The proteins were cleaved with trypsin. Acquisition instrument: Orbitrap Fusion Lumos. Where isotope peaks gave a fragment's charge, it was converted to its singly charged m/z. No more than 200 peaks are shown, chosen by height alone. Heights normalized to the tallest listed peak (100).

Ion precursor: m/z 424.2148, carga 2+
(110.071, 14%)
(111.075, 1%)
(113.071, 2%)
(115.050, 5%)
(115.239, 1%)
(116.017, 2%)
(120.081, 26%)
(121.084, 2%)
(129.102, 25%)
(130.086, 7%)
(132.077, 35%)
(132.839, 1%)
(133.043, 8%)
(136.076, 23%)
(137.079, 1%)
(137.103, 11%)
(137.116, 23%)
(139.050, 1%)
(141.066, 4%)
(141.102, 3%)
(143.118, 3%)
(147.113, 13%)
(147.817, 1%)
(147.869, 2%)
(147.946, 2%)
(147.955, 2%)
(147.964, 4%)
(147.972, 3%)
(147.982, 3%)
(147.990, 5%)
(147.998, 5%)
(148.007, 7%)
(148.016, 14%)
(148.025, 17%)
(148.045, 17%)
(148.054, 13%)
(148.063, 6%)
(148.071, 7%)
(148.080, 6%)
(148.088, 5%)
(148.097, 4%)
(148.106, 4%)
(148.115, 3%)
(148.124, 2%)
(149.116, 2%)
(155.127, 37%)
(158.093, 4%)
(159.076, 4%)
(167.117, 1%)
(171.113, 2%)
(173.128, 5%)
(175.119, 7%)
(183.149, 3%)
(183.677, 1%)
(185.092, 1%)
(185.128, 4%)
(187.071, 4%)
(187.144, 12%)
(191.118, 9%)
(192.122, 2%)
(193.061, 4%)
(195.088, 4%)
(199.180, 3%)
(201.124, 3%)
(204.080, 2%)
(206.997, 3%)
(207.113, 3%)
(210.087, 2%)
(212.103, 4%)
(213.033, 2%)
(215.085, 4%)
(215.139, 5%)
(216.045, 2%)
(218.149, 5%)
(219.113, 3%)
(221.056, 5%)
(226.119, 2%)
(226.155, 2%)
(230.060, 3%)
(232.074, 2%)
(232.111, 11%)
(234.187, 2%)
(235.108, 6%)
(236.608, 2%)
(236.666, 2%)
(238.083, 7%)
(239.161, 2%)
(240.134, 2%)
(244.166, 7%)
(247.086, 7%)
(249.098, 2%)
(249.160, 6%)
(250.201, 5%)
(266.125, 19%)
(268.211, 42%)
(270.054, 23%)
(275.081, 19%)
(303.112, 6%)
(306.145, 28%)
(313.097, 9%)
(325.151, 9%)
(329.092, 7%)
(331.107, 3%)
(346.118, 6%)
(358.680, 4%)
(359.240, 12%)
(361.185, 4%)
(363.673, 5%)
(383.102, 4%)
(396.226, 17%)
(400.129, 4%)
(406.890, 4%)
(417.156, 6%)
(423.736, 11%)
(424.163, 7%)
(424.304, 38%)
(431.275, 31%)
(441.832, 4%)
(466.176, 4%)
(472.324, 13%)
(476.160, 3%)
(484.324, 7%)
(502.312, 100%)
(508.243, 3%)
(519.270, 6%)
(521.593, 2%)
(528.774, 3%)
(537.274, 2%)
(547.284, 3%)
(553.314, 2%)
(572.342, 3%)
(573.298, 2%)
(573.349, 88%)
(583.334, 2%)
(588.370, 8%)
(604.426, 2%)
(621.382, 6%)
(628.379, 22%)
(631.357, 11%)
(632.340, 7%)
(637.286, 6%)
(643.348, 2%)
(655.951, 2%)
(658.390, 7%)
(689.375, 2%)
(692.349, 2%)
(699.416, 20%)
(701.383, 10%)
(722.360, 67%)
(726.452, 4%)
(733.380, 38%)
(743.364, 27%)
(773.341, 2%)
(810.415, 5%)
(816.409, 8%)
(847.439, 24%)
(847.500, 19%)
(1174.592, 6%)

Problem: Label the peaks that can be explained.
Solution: 155.127: y1 +K(+8), 268.211: y2 +L, 431.275: y3 +Y, 502.312: y4 +A, 573.349: y5 +A, 733.380: y6 +C(cam), 275.081: b2 +NC(cam), 346.118: b3 +A, 417.156: b4 +A, 137.116: y1-18, 250.201: y2-18, 358.680: y6-17^2, 329.092: b3-17, 400.129: b4-17, 247.086: a2, 303.112: int C(cam)AA, 306.145: int AAY, 466.176: int C(cam)AAY, 133.043: immonium C(cam), 136.076: immonium Y, 137.079: immonium Y isotope

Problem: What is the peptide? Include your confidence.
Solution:
#1 NC(cam)AAYLK(+8)	99%

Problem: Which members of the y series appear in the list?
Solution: y1, y2, y3, y4, y5 and y6.

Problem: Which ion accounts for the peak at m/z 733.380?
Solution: The peak at m/z 733.380 is assigned to y6, which represents the last 6 residues (CAAYLK), charge 1+.

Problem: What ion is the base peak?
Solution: It is y4 at m/z 502.312: the last 4 residues (AYLK), charge 1+.